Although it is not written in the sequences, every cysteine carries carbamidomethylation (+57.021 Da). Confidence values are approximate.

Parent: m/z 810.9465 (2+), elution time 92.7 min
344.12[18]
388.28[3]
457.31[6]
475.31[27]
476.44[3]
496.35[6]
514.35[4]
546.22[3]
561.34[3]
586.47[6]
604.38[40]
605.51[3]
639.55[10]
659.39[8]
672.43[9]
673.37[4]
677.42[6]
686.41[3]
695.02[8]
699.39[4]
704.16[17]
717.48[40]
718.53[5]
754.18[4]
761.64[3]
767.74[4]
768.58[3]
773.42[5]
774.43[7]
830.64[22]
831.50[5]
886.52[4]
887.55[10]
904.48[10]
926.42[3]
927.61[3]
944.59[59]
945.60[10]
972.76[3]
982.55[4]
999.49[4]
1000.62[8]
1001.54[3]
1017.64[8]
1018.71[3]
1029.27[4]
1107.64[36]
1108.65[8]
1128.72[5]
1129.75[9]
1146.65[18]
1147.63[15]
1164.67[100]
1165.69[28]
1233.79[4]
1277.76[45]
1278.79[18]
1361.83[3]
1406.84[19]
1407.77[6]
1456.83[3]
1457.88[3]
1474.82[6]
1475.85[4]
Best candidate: TLEIGYNLLESQLK (confidence 99%)
Chemical formula: C73H121N17O24; Calculated monoisotopic mass: 1619.8770 Da; Error: +0.9 ppm; Cleavages seen: 12 of 13; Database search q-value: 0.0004; Protein match: Alanine--tRNA ligase (alaS, Q601M2); Residues: 366-379; Neutral mass: 1619.878 Da; Order taken from the database: T1-L2
Assigned peaks:
* 388.28 = y3
* 475.31 = y4
* 604.38 = y5
* 717.48 = y6
* 830.64 = y7
* 944.59 = y8
* 1107.64 = y9
* 1164.67 = y10
* 1277.76 = y11
* 639.55 = y11^2+
* 1406.84 = y12
* 704.16 = y12^2+
* 344.12 = b3
* 514.35 = b5
* 677.42 = b6
* 904.48 = b8
* 1017.64 = b9
* 1146.65 = b10
* 1233.79 = b11
* 1361.83 = b12
* 1474.82 = b13
* 699.39 = y6-18
* 927.61 = y8-17
* 695.02 = y12-18^2+
* 496.35 = b5-18
* 659.39 = b6-18
* 773.42 = b7-18
* 774.43 = b7-17
* 886.52 = b8-18
* 887.55 = b8-17
* 1000.62 = b9-17
* 1128.72 = b10-18
* 1129.75 = b10-17
* 1456.83 = b13-18
* 1457.88 = b13-17
* 476.44 = y4 iso1
* 605.51 = y5 iso1
* 718.53 = y6 iso1
* 831.50 = y7 iso1
* 945.60 = y8 iso1
* 1001.54 = b9-17 iso1
* 1018.71 = b9 iso1
* 1108.65 = y9 iso1
* 1165.69 = y10 iso1
* 1278.79 = y11 iso1
* 1407.77 = y12 iso1
* 1475.85 = b13 iso1

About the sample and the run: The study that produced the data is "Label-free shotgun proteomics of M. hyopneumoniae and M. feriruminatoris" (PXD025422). The study covers Mesomycoplasma hyopneumoniae 232 and Mycoplasma feriruminatoris. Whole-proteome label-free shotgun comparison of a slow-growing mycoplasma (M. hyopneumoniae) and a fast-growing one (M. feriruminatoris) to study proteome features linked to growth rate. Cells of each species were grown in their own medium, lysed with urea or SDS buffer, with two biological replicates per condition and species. The sample: strain: 232; material: cells; medium: Hayflick medium without glucose with 0.5% sodium pyruvate; time: 48 h growth. Proteolysis: trypsin. Fragment spectra were generated by CID and measured on LTQ Orbitrap Velos. The fragment scans are low resolution (about ±0.5 m/z).